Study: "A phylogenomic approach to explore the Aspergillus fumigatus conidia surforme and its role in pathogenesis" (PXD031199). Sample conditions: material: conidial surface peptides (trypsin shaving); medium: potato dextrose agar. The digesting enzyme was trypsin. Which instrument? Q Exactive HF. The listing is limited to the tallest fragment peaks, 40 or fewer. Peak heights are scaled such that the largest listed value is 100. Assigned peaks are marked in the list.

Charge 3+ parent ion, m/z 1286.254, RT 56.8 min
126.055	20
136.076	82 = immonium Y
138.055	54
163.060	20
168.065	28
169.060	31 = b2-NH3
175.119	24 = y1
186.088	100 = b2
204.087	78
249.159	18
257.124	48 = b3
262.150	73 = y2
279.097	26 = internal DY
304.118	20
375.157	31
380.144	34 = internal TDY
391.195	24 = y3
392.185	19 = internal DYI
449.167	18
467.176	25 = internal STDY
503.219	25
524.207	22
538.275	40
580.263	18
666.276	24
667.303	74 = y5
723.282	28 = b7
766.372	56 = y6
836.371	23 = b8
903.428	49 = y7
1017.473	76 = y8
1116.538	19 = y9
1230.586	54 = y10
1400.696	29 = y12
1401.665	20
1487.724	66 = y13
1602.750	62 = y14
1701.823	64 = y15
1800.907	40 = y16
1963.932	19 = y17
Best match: GQASTDYIYDTSAGAGTYAYVVDSGINVNHVEFESR
Match confidence: 99%
Molecular formula: C168H246N44O61; Intensity explained: 72%; Bonds covered: 19 of 35; Order not shown by the fragments: G1-Q2, S4-Y7, Y9-A19, G25-I26, E32-F33